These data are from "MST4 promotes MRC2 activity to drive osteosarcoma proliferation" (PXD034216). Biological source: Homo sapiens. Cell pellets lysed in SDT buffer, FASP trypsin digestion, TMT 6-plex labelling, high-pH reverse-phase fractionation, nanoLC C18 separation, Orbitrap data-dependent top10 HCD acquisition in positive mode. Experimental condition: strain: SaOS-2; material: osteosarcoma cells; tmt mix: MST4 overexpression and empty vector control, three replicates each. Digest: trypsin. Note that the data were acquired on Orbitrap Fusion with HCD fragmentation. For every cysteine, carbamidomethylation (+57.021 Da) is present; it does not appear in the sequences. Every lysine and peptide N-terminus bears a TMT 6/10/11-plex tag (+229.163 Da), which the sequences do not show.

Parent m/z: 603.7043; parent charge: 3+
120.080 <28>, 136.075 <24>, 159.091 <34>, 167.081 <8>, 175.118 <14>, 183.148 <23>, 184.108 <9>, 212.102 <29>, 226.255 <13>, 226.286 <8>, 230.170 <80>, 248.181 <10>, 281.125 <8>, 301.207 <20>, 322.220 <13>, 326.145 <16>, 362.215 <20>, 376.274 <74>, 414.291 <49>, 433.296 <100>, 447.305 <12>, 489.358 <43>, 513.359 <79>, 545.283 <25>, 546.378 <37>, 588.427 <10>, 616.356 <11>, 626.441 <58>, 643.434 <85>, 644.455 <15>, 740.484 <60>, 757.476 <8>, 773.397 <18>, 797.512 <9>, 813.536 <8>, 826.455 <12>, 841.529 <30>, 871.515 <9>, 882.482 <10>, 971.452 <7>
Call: ALVLNTPNNPLGK, 99%
Chemical formula: C76[13C]8H143N19[15N]2O22
Calculated monoisotopic mass: 1808.0926 Da
Precursor mass error: -0.8 ppm
Cleavages seen: 12 of 12
Observed mass: 1808.091 Da
Residues whose order the peaks leave open: none
Identified fragments: 184.108 int. PN-CO; 212.102 int. PN; 230.170 intact tag; 301.207 b1; 322.220 y4^2; 326.145 int. PNN; 376.274 y1; 414.291 b2; 433.296 y2; 513.359 b3; 546.378 y3; 626.441 b4; 643.434 y4; 740.484 b5; 757.476 y5; 813.536 a6; 841.529 b6; 871.515 y6